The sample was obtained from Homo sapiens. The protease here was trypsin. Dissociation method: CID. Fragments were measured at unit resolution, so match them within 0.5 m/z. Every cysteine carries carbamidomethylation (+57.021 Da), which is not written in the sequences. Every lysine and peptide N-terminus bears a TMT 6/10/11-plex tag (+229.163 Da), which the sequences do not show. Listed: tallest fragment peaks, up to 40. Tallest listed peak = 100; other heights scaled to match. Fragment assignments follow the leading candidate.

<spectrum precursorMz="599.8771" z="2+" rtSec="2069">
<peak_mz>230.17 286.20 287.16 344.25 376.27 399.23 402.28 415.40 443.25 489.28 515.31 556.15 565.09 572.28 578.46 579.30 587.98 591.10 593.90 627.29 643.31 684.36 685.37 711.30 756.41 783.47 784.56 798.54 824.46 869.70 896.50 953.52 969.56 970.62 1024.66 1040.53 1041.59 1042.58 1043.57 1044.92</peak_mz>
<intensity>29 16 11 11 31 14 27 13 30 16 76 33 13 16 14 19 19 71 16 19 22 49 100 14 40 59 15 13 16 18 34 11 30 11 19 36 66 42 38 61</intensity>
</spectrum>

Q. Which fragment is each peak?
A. 287.16: b(1), 344.25: b(2), 399.23: y(4)-NH3, 443.25: b(3), 515.31: y(5), 572.28: y(6), 591.10: precursor-H2O²⁺, 627.29: b(5), 643.31: y(7), 684.36: b(6), 756.41: y(8), 783.47: b(7), 784.56: b(7)+i, 896.50: b(8), 953.52: b(9), 1024.66: b(10)

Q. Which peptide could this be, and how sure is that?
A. GGVLAGVIGAR
Certainty: 99%

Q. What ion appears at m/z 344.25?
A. m/z 344.25, ion b(2), the first 2 residues (GG), charge 1+.

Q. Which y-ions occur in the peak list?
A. y5, y6, y7 and y8.

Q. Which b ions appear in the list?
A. b1, b2, b3, b5, b6, b7, b8, b9 and b10.